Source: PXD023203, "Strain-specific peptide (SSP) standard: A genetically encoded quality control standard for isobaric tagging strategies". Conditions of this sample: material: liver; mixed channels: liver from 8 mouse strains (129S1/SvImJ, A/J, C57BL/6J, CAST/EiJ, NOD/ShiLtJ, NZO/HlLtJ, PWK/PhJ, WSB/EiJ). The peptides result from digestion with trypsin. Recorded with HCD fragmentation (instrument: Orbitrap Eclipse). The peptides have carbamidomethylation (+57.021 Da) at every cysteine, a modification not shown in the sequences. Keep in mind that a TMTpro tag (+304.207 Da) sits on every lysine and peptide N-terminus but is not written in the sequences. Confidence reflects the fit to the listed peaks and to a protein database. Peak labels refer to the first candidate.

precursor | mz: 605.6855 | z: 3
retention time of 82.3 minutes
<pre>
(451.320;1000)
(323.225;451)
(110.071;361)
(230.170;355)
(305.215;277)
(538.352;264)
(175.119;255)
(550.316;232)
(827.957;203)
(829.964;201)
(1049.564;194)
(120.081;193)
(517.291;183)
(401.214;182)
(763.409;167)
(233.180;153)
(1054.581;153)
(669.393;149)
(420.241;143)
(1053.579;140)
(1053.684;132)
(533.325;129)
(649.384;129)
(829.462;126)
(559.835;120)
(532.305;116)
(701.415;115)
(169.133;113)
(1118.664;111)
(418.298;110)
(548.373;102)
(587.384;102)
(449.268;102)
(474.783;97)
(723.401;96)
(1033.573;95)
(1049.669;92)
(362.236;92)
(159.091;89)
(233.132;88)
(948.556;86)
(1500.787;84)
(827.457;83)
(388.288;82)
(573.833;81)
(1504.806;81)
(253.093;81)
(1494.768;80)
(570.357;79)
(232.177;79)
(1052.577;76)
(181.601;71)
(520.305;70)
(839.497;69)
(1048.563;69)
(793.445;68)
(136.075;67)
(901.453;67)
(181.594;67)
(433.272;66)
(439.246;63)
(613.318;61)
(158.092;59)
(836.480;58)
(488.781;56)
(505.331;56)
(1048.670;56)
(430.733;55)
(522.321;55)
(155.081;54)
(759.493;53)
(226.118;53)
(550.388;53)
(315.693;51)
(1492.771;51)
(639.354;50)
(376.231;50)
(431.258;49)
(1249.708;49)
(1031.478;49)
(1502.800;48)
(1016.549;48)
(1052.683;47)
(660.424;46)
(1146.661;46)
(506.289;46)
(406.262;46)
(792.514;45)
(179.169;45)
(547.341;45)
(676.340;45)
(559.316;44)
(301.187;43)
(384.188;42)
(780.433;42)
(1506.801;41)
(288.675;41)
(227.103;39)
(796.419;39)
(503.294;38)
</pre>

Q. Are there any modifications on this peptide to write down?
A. None.

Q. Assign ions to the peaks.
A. 451.320 y_1 +K | 538.352 y_2 +S | 669.393 y_3 +M | 839.497 y_5 +GI | 288.675 b_2²⁺ +RD | 780.433 b_4 +FG | 439.246 b_5²⁺ +P | 488.781 b_6²⁺ +V | 1033.573 b_7 +G | 517.291 b_7²⁺ | 1146.661 b_8 +I | 573.833 b_8²⁺ | 639.354 b_9²⁺ +M | 559.316 b_2-NH3 | 763.409 b_4-NH3 | 430.733 b_5-NH3²⁺ | 1016.549 b_7-NH3 | 1118.664 a_8 | 401.214 int FGPV | 120.081 immonium F | 305.215 intact tag

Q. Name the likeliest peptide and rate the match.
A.
#1 RDFGPVGIMSK - 98%

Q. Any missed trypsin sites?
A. The count is 1, after R1.

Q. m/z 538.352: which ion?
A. What appears at m/z 538.352 is y_2, namely the last 2 residues (SK), charge 1+.

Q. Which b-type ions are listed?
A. b2, b4, b5, b6, b7, b8 and b9.

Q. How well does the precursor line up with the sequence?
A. The mass error is -1.3 ppm, as the calculated m/z is 605.6863.